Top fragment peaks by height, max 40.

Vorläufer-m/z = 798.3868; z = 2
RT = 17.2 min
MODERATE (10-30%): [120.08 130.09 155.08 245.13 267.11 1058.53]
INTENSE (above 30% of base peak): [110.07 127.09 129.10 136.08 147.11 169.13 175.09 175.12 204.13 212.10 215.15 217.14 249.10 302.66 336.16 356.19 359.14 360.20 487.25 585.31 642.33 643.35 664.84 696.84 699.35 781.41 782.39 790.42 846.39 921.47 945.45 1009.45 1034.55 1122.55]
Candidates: {"LMGTALYM[Oxidation]GGPGAGQR": 0.99}
Modifications: oxidation on M8
Mass error: -0.3 ppm
Explained intensity: 42%
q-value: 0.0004
Organism: Brachypodium distachyon
Observed mass: 1594.759 Da
Order not shown by the fragments: L1-M2, G3-A5, P11-A13, G14-Q15
Assignments:
  699.35 y8
  212.10 internal-GGP
  1009.45 y10
  945.45 y10-CH4SO
  846.39 y9
  217.14 a2
  175.12 y1
  585.31 y6
  359.14 internal-M[Oxidation]GGP
  136.08 Imm-Y
  782.39 y9-CH4SO
  1122.55 y11
  642.33 y7
  360.20 y3
  245.13 b2

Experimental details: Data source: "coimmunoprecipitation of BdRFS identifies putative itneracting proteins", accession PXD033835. The material is from Brachypodium distachyon. Recorded for this sample: material: leaf; health: healthy; extract: co-immunoprecipitation eluate, in-gel trypsin digest. The peptides come from proteins digested with trypsin. Mass spectrometer: Q Exactive HF. Fragmentation method: HCD.